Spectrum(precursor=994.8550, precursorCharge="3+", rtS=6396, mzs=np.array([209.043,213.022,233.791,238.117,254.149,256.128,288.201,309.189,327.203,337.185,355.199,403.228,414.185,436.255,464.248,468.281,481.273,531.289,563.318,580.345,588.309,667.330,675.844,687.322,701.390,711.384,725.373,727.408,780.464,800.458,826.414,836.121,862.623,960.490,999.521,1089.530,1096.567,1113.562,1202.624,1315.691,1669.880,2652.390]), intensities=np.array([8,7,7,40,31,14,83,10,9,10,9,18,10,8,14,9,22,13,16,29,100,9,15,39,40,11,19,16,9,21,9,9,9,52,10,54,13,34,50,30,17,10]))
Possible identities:
  SIPGVLNVFSGQNPGTVLIEC[+57.0215]VLGQDLR: 90%
Formula: C131H216N36O41S
Theoretical neutral mass: 2981.5644 Da
Mass error: -7.1 ppm
Cleavages seen: 13 of 27
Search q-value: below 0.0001
Protein match: ABC-type transport system, ATPase component (NITMOv2_1175, A0A0K2G9F7)
Measured neutral mass: 2981.543 Da
Order not shown by the fragments: S1-G4, V5-V8, F9-N13, P14-V17, L27-R28
Peak assignments: 238.12 -> internal-PGT-18, 254.15 -> internal-PGV, 256.13 -> internal-PGT, 288.20 -> y2, 327.20 -> a4, 337.19 -> b4-18, 355.20 -> b4, 403.23 -> y3, 436.26 -> b5-18, 468.28 -> internal-PGTVL, 481.27 -> internal-PGVLN, 531.29 -> y4, 580.35 -> internal-PGVLNV, 588.31 -> y5, 701.39 -> y6, 780.46 -> b8, 800.46 -> y7, 960.49 -> y8, 1089.53 -> y9, 1202.62 -> y10, 1315.69 -> y11, 1669.88 -> y15

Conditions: The sample derives from Nitrospira moscoviensis. Sample details: run type: fraction series; strain: M-1; genome: NZ_CP011801.1; material: cells; medium: NOB mineral salts medium with nitrite; setting: membrane bioreactor, steady state; extract: soluble protein fraction, high pH reversed-phase fractionated; fraction: high pH fraction 8. Digestion enzyme: trypsin. The experiment used Q Exactive as its mass spectrometer.